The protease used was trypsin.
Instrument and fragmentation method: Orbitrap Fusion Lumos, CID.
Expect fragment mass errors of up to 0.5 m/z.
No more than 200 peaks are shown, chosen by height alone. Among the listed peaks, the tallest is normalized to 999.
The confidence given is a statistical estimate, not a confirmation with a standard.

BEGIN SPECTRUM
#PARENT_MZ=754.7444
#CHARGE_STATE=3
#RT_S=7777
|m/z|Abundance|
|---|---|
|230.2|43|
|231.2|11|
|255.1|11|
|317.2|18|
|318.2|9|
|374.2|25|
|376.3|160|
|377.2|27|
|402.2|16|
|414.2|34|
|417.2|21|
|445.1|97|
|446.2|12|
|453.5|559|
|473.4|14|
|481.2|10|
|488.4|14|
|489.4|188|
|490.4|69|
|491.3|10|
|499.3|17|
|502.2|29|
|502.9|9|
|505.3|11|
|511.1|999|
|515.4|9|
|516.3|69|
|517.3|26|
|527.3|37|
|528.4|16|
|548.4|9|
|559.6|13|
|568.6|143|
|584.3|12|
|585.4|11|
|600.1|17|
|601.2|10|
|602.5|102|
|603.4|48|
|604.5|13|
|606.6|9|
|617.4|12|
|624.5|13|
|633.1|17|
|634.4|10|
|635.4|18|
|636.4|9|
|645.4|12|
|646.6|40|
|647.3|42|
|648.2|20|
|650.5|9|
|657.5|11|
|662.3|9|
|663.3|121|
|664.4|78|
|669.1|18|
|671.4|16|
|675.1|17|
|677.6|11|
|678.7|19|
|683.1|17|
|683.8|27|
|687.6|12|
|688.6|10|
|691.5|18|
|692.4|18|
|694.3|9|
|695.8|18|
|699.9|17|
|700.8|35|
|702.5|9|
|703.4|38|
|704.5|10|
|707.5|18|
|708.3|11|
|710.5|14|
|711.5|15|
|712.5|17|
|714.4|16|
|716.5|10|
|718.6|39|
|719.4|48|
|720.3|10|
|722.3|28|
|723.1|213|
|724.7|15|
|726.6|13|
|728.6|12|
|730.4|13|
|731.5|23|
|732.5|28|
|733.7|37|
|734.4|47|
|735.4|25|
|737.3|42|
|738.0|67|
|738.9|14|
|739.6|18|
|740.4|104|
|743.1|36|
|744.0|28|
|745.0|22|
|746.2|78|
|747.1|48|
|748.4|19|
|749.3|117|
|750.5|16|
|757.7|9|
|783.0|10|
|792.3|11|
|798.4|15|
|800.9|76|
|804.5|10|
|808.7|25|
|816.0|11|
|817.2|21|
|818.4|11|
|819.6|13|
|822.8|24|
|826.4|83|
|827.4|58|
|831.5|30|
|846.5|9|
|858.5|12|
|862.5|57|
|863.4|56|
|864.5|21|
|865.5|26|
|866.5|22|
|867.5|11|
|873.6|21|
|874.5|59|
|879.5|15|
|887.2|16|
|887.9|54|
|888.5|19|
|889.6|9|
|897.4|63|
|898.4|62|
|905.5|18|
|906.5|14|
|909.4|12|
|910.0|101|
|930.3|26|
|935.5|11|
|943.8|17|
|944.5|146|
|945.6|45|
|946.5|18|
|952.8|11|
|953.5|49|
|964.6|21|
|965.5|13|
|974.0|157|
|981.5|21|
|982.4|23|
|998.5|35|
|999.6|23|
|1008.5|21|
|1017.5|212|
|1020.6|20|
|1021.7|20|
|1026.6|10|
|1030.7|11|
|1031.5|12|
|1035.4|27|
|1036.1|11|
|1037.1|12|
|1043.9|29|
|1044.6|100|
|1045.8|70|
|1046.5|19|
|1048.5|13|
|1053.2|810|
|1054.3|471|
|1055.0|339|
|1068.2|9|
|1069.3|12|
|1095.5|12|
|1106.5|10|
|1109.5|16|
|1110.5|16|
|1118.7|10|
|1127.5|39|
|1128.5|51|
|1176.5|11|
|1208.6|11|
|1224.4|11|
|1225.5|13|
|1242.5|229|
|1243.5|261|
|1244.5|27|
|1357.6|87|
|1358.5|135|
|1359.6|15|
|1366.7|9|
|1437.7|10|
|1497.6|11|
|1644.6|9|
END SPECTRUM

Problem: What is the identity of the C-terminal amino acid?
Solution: K (lysine).

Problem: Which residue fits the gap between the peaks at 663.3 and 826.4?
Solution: The step is 163.1; tyrosine (Y) has residue mass 163.1 and matches it.

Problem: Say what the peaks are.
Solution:
- 376.3: y1
- 489.4: y2
- 602.5: y3
- 453.5: y5^2
- 511.1: y6^2
- 568.6: y7^2
- 974.0: y15^2
- 374.2: b2
- 445.1: b3
- 516.3: b4
- 663.3: b5
- 826.4: b6
- 897.4: b7
- 998.5: b8
- 1127.5: b9
- 1242.5: b10
- 1357.6: b11
- 731.5: y4-H2O
- 732.5: y4-NH3
- 417.2: a3
- 377.2: y1 M+1
- 446.2: b3 M+1
- 490.4: y2 M+1
- 517.3: b4 M+1
- 603.4: y3 M+1
- 999.6: b8 M+1

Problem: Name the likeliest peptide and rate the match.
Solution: [+229.1629]-SGAAFYATEDDRFILK[+229.1629]
Conf.: 0.99

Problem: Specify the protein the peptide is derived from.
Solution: 1-phosphatidylinositol 3-phosphate 5-kinase (PIKFYVE, Q9Y2I7), residues 1862 to 1877.

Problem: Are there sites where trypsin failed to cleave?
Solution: 1 (after R12).

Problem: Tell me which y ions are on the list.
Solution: y1, y2, y3, y5, y6, y7 and y15.